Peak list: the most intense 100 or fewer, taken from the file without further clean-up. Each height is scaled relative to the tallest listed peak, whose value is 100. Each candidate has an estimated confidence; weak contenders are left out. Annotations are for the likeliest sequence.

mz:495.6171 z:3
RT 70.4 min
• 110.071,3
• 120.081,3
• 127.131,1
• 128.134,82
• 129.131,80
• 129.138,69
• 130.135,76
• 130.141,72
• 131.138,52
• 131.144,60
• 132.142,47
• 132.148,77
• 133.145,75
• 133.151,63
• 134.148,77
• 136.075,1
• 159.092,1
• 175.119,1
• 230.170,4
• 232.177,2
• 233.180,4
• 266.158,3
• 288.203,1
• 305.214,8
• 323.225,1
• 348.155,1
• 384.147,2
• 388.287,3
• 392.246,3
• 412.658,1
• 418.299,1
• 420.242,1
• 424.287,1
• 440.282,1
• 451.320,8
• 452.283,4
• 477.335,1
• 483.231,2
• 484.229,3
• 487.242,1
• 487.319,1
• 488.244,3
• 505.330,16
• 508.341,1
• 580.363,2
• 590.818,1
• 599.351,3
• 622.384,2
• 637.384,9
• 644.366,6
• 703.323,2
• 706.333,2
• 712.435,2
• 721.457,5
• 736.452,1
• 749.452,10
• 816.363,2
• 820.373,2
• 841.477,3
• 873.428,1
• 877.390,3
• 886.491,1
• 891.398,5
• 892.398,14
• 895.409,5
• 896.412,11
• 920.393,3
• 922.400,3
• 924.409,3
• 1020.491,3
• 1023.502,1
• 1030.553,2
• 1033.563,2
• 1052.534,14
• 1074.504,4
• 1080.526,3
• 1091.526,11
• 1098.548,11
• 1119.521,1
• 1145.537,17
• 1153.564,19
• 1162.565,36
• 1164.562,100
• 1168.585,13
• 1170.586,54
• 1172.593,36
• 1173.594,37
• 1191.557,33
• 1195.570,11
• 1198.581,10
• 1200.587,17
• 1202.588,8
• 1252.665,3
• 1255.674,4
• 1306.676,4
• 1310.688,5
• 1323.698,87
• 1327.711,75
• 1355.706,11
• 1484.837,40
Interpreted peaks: imm F 120.081, tag reporter 127.131, tag reporter 128.134, tag reporter 129.131, tag reporter 129.138, tag reporter 130.135, tag reporter 130.141, tag reporter 131.138, tag reporter 131.144, tag reporter 132.142, tag reporter 132.148, tag reporter 133.145, tag reporter 133.151, tag reporter 134.148, tag ion 305.214, a1+ 424.287, y1+ 451.320, b1+ 452.283, y2+ 508.341, b2+ 599.351, y3+ 622.384, b3+ 712.435, y5+ 886.491, y6+ 1033.563, precursor+ 1484.837
Peptide: [+304.2071]-FFLENGK[+304.2071] with a sodium ion in place of a proton (+21.982 Da) (unlocalised)
ID confidence: toss-up, 40%
Precursor neutral mass: 1483.829 Da

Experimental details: Sample from Rattus norvegicus. Sample details: material: hippocampus; time: aged (70 weeks old at start); tmt mix: ethanol gavage and water gavage rats; fraction: 16. Protein cleavage by trypsin. Measured on Q Exactive HF.